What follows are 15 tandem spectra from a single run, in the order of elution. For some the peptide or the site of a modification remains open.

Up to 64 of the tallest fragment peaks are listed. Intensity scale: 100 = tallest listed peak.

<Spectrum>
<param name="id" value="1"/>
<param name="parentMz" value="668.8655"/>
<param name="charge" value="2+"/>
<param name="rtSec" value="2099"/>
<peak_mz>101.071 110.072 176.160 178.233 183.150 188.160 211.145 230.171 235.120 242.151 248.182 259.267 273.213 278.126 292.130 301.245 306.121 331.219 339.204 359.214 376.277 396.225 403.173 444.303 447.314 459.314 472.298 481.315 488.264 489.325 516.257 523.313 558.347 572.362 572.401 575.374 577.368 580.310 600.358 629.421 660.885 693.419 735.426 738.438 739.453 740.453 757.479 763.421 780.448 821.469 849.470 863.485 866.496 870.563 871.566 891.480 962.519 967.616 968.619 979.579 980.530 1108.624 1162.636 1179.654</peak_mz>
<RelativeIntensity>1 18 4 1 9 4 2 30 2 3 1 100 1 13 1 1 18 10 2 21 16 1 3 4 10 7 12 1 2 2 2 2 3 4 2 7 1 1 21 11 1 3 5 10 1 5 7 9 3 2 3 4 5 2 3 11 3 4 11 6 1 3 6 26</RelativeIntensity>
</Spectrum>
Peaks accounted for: no ion series assigned
ID: not identified

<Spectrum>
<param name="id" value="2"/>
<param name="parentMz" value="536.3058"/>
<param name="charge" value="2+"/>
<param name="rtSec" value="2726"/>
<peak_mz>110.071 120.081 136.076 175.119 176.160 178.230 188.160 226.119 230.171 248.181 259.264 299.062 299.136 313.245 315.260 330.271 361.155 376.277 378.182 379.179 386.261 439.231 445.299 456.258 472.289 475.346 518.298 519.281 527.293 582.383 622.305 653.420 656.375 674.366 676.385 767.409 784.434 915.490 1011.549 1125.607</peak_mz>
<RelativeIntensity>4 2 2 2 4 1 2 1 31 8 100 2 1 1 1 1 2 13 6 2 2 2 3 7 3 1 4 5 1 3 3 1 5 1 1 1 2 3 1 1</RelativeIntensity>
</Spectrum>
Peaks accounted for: no ion series assigned
ID: unidentified

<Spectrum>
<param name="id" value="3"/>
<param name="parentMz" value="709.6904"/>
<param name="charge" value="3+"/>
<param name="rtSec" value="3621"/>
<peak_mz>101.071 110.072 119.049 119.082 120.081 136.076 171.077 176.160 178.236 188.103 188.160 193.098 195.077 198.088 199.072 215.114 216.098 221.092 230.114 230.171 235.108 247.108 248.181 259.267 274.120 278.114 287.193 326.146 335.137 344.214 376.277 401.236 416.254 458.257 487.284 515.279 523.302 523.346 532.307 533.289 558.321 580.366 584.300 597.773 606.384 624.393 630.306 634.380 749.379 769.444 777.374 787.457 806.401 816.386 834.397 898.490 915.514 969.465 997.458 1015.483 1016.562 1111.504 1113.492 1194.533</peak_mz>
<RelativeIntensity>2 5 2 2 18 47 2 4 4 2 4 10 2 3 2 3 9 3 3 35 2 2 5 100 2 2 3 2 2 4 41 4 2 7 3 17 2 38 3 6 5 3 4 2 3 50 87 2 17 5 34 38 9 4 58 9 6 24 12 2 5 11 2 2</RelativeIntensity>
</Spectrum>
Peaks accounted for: no ion series assigned
ID: none found

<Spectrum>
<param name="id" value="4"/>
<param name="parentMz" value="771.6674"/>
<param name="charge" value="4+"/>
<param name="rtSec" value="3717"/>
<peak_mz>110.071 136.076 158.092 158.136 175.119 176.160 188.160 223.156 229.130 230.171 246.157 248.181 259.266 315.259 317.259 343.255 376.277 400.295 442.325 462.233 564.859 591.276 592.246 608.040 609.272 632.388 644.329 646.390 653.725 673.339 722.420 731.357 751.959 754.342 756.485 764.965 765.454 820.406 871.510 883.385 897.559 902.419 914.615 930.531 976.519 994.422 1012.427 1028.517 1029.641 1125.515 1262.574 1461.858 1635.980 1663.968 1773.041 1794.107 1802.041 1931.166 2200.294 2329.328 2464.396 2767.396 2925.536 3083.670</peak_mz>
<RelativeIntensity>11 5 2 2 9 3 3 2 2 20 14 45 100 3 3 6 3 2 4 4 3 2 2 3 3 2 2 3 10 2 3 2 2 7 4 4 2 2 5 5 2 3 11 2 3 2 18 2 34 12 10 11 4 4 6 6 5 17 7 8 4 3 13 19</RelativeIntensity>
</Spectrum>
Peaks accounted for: no ion series assigned
ID: unidentified

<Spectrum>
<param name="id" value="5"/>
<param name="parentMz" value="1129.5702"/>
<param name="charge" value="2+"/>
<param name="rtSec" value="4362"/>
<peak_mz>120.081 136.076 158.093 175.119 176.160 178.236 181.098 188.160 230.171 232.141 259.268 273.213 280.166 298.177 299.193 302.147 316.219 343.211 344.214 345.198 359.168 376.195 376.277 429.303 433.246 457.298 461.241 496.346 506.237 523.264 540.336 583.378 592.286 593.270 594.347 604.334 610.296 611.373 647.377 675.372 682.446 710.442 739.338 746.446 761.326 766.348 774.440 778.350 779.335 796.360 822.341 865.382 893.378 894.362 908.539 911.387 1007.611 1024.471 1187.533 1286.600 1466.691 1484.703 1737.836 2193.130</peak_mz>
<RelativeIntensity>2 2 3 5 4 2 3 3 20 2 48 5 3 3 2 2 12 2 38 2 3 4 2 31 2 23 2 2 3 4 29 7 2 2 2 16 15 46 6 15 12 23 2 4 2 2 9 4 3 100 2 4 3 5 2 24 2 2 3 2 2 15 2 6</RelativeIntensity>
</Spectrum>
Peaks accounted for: no ion series assigned
ID: unassigned

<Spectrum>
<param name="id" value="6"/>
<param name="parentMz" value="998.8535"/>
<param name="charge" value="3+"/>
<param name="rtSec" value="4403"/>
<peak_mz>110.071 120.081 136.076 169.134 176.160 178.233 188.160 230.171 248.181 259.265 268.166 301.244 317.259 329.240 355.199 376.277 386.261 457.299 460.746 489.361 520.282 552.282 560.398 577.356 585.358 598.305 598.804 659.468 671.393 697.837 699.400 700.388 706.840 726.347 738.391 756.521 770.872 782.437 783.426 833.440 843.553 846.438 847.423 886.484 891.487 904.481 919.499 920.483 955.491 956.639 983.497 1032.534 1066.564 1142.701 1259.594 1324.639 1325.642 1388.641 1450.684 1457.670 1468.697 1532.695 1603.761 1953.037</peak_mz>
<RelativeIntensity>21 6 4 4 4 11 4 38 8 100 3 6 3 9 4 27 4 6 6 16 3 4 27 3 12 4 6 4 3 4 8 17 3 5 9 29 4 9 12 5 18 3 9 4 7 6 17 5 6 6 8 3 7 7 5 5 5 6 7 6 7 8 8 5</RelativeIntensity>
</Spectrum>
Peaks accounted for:
* 376.277 = y1
* 489.361 = y2
* 560.398 = y3
* 659.468 = y4
* 756.521 = y5
* 843.553 = y6
* 956.639 = y7
* 1142.701 = y9
* 329.240 = b1
* 386.261 = b2
* 457.299 = b3
* 585.358 = b4
* 699.400 = b5
* 846.438 = b6
* 983.497 = b7
* 1388.641 = b10
* 1532.695 = b12
* 1324.639 = y23-NH3++
* 782.437 = b6-CH4SO
* 919.499 = b7-CH4SO
* 1066.564 = b8-CH4SO
* 1457.670 = b11-H2O
* 1468.697 = b12-CH4SO
* 301.244 = a1
* 268.166 = internal PVA
* 355.199 = internal SPVA
* 110.071 = imm(H)
* 120.081 = imm(F)
* 230.171 = cleaved tag
ID: [TMT6plex]-VGAQNM[Oxidation]HFEESGAFTGEISPVALK[TMT6plex] via the M+1 peak
Estimated confidence: 0.90
Calculated monoisotopic mass: 2992.5370 Da
Stretches of unproven order: F8-E10, S11-G12, A13-T15, G16-E17

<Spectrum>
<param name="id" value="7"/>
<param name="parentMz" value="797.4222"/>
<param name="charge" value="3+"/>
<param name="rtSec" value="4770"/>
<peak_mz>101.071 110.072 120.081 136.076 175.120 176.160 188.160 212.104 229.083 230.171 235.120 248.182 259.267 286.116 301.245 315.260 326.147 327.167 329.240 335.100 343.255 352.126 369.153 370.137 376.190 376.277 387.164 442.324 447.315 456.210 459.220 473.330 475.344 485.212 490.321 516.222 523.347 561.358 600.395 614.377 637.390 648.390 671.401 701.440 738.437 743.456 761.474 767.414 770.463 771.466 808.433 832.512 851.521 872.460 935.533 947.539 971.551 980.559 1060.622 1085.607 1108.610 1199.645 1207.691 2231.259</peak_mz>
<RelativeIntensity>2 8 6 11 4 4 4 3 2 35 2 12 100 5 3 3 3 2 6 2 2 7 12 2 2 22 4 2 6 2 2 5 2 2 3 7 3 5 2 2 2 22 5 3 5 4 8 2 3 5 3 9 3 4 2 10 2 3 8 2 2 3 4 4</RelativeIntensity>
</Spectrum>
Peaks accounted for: no ion series assigned
ID: none found

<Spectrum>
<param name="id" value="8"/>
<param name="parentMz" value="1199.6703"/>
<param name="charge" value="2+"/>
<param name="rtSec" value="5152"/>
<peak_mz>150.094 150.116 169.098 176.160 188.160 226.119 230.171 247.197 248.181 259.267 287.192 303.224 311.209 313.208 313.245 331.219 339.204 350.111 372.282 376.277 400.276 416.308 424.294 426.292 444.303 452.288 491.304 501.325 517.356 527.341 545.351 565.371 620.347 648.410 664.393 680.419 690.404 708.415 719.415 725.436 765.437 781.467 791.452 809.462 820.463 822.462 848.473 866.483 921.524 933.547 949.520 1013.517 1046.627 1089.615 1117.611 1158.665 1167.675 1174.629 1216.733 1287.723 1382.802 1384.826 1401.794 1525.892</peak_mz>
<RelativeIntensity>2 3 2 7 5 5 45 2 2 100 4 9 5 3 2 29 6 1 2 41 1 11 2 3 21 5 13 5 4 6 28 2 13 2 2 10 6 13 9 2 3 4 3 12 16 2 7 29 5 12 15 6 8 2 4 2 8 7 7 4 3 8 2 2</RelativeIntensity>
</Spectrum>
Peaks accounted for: no ion series assigned
ID: none found

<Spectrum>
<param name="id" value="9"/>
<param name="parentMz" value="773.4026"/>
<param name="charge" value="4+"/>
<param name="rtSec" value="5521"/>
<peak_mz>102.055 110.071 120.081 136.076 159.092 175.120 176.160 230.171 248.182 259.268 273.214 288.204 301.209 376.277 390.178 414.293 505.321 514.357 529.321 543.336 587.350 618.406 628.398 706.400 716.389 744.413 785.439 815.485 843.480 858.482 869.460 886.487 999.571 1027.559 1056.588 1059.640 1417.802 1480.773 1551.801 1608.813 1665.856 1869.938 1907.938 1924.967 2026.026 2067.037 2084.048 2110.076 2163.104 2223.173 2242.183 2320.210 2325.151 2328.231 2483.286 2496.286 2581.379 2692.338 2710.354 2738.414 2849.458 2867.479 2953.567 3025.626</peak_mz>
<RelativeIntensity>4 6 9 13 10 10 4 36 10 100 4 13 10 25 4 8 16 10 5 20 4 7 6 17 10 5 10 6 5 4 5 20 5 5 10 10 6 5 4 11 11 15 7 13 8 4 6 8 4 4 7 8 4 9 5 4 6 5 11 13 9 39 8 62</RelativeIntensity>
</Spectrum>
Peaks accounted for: no ion series assigned
ID: no peptide assigned

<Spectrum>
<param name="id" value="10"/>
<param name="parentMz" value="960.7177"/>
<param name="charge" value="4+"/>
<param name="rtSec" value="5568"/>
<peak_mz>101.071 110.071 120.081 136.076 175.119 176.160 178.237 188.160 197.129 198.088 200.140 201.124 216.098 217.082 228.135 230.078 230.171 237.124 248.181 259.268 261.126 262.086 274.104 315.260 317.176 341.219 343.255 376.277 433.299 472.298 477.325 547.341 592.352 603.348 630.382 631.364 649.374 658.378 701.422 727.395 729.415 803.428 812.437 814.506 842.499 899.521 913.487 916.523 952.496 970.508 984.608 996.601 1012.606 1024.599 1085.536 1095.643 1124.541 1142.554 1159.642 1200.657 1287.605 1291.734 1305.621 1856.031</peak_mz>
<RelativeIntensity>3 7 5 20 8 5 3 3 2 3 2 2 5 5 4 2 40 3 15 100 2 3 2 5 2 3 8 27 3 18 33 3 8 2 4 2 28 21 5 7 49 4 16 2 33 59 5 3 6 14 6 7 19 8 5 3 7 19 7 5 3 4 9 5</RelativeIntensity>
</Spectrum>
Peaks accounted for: no ion series assigned
ID: no confident match

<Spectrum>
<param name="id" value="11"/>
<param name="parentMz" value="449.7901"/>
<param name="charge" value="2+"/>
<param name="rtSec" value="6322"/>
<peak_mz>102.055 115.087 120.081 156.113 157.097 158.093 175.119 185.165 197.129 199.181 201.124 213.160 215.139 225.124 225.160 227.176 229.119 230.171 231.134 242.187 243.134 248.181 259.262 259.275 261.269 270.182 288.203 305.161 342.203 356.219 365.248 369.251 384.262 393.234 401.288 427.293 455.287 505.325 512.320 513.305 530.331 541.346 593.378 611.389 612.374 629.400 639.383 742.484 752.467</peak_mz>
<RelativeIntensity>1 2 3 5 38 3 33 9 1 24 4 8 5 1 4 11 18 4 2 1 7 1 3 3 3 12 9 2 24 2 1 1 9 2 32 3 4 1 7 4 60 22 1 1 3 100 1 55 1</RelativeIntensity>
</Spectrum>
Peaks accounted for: no ion series assigned
ID: unknown

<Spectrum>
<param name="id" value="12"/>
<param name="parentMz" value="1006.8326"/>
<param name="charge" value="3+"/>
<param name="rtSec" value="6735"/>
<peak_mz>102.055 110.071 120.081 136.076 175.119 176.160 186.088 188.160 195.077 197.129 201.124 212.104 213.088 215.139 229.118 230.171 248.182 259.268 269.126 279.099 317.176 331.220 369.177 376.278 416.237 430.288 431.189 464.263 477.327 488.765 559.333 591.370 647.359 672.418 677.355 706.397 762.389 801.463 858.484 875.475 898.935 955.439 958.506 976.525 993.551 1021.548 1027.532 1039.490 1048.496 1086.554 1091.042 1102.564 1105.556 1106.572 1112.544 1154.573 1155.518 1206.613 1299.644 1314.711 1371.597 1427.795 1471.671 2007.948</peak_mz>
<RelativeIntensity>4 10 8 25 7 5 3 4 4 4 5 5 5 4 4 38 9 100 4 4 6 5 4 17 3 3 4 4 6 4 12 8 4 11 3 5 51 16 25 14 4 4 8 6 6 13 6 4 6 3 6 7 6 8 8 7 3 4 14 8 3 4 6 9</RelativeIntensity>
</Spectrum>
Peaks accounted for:
* 175.119 = y1
* 464.263 = y4
* 1106.572 = y11
* 416.237 = b2
* 677.355 = b4
* 955.439 = b6
* 1155.518 = b8
* 1371.597 = b10
* 102.055 = imm(E)
* 120.081 = imm(F)
* 136.076 = imm(Y)
* 230.171 = cleaved tag
ID: [TMT6plex]-ADFNYDAESEIIITTGASQAIDAAFR
Estimated confidence: 0.75
Also possible: another sequence or form [0.25]

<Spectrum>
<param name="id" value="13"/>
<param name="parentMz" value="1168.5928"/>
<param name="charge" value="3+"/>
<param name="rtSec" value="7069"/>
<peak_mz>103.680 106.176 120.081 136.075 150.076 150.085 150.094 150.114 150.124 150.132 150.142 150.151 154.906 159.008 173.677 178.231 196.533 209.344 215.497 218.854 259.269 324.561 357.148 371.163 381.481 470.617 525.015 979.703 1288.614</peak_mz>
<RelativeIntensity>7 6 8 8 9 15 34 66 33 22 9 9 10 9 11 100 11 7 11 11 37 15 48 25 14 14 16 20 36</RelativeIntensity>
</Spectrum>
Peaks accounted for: no ion series assigned
ID: no peptide assigned

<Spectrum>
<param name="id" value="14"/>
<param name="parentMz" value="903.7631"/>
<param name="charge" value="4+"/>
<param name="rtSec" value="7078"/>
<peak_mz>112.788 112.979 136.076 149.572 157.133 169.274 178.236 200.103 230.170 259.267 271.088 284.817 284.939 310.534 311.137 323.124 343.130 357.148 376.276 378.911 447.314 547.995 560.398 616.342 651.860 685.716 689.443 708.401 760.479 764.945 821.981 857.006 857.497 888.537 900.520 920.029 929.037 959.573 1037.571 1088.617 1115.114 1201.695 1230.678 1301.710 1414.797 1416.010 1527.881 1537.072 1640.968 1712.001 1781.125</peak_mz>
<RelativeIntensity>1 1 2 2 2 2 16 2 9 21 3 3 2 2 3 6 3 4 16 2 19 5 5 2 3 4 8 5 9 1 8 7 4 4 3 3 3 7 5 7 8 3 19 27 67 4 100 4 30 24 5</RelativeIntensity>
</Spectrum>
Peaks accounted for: no ion series assigned
ID: unidentified
Some peaks fit a peptide that may have been co-isolated: [TMT6plex]-SK[TMT6plex]NETPDALLIASGSEVGLAIEAQAELAK[TMT6plex], 4+, precursor 904.01. Ions: y1 376.276, y2 447.314, y3 560.398, y4 689.443, y5 760.479, y6 888.537, y7 959.573, y8 1088.617, y9 1201.695, b7 1230.678, b8 1301.710, b9 1414.797, b10 1527.881, b11 1640.968, b12 1712.001

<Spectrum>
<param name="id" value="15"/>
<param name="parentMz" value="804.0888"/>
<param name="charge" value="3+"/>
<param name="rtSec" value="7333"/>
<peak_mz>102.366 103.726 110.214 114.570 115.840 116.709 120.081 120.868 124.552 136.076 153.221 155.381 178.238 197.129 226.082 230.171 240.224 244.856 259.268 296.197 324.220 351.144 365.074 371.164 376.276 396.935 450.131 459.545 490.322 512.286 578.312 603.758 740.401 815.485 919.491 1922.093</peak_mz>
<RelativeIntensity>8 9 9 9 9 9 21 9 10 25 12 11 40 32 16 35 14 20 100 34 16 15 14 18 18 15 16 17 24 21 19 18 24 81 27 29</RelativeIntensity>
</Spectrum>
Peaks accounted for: no ion series assigned
ID: no confident match

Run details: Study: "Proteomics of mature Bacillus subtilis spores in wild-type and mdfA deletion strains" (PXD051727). The origin of the sample is Bacillus subtilis PY79. Spores lysed in 8 M urea, reduced with TCEP, alkylated with chloroacetamide, digested with LysC and trypsin, C18 desalted, TMT10plex labelled, high-pH reversed-phase fractionated into 8 fractions; nano-UPLC C18 with Orbitrap Fusion Lumos HCD data-dependent acquisition. Recorded for this sample: strain: PY79; material: mature spores; extract: high pH reversed-phase peptide fraction; fraction: 4. The proteins had been digested by trypsin.